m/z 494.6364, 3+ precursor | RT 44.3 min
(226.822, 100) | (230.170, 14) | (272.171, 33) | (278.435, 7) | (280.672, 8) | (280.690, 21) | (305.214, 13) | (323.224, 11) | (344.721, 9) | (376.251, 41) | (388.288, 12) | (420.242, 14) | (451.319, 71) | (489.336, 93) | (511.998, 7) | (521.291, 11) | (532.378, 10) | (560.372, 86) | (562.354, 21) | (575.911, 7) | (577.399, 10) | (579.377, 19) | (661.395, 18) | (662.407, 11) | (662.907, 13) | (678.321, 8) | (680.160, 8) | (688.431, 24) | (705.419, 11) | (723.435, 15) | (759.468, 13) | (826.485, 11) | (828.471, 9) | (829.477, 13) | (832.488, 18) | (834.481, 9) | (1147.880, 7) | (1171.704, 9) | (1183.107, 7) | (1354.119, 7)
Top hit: [TMTpro]-ALAQAGSQK[TMTpro] (almost certain, 99%)
Elemental formula: C52[13C]14H114N14[15N]4O19
Calculated monoisotopic mass: 1480.8859 Da
Precursor error: +1.0 ppm
Matched intensity: 50%
Bonds covered: 7 of 8
Taxon: Bdellovibrio bacteriovorus
Observed mass: 1480.887 Da
Peak labels: tag ion 305.214, b(1) 376.251, y(1) 451.319, b(2) 489.336, a(3) 532.378, b(3) 560.372, y(2)-NH3 562.354, y(2) 579.377, b(4) 688.431, y(4)-H2O 705.419, y(4) 723.435, b(5) 759.468

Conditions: Derived from Bdellovibrio bacteriovorus HD100. The study measures the proteome of the predatory bacterium Bdellovibrio bacteriovorus HD100 across its whole predatory life cycle on Escherichia coli K-12 MG1655 prey, sampling from 15 min to 7 h after mixing, plus attack-phase predator and prey-only controls. Each biological replicate (five in total) was TMTpro 18-plex labelled with a pooled reference, then fractionated at high pH before LC-MS/MS. Experimental condition: strain: HD100 and K-12 MG1655; material: cell pellet; genotype: wild type; medium: Ca/HEPES buffer. The digest was prepared with trypsin. Measured on Orbitrap Fusion Lumos.